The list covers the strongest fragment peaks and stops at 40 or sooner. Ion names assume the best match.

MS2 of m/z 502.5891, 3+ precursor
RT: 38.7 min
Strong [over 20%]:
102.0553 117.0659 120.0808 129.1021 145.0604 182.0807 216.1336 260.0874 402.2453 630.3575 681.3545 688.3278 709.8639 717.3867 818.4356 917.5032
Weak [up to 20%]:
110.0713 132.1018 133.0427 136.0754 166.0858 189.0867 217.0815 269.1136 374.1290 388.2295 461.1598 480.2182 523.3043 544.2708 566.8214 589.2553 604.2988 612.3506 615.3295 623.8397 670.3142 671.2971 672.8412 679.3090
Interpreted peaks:
132.1018	y1
402.2453	y3
630.3575	y5
717.3867	y6
818.4356	y7
917.5032	y8
523.3043	y9 2+
566.8214	y10 2+
623.8397	y11 2+
681.3545	y12 2+
709.8639	y13 2+
145.0604	b2
260.0874	b3
374.1290	b4
461.1598	b5
589.2553	b6
688.3278	b7
612.3506	y5-H2O
615.3295	y11-NH3 2+
672.8412	y12-NH3 2+
670.3142	b7-H2O
671.2971	b7-NH3
117.0659	a2
189.0867	internal-TS
216.1336	internal-SK
217.0815	internal-SE
102.0553	imm E
Candidate: SGDNSKVTSEVNRL
Confidence in the match: very strong, 99%
Alternatives: none in contention
Modifications: none | Formula: C60H104N20O25 | Calculated mass: 1504.7481 Da | Bonds covered: 11 of 13 | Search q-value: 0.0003 | Protein match: Flotillin-2 (FLOT2, Q14254) | Position in protein: 385-398 | Measured neutral mass: 1504.745 Da

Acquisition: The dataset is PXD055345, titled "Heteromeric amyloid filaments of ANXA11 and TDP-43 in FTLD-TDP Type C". In terms of species, the sample is from Homo sapiens. Sample conditions: material: prefrontal cortex, sarkosyl-insoluble filament extract; clinical group: FTLD-TDP type C; extract: sarkosyl-insoluble, chymotrypsin digest; fraction: 1. The sample was digested using chymotrypsin. Instrument: Q Exactive Plus (fragmentation by HCD).